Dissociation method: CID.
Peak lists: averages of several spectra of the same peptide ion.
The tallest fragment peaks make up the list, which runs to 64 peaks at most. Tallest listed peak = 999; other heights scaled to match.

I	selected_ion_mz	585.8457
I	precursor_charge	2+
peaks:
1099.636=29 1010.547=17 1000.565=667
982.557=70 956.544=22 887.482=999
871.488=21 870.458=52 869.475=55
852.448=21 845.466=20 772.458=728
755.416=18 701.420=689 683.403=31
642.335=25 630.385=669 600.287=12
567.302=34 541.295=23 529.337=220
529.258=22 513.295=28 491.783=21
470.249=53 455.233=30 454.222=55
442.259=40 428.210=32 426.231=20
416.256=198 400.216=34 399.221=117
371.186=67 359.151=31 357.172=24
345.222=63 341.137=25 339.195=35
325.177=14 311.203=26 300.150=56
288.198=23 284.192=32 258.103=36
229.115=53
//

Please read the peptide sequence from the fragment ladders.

The precursor at m/z 585.8457, charge 2+, has a neutral mass of 1169.677 Da.

y fragments, read from the C-terminus, starting with one water and one proton (19.018):
y2 288.198: +269.180 = possibly L/I + R
y3 345.222: +57.024 = G
y4 416.256: +71.034 = A
y5 529.337: +113.081 = L/I
y6 630.385: +101.048 = T
y7 701.420: +71.035 = A
y8 772.458: +71.038 = A
y9 887.482: +115.024 = D
y10 1000.565: +113.083 = L/I
y11 1099.636: +99.071 = V
Gap from the last y ion to MH+: 71.05 = A

Starting from a proton (1.007), the b series reads from the N-terminus:
b? 284.192: +283.185 = a gap that this step does not resolve
b? 399.221: +115.029 = D
b? 470.249: +71.028 = A
b? 541.295: +71.046 = A
b? 642.335: +101.040 = T
b? 755.416: +113.081 = L/I

Reading, N- to C-terminus: AVLDAATLAG(269.180 Da) (unresolved stretches are given as masses). L = Leu or Ile.

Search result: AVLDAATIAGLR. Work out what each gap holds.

LR accounts for the 269.180 gap (calc. 269.185).
Calculated mass 1169.677 Da; observed 1169.677 Da.

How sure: confident
Labelled peaks: internal LD (229.12); internal DAA (258.10); b3 (284.19); y2 (288.20); internal LDA (300.15); y3 (345.22); internal DAAT (359.15); internal LDAA (371.19); b4 (399.22); y4 (416.26); a5 (442.26); b5 (470.25); y10-H2O(2+) (491.78); a6 (513.30); y5 (529.34); b6 (541.30); y6 (630.39); b7 (642.34); y7-H2O (683.40); y7 (701.42); b8 (755.42); y8 (772.46); y9-H2O (869.48); y9-NH3 (870.46); y9 (887.48); y10-H2O (982.56); y10 (1000.57); y11 (1099.64)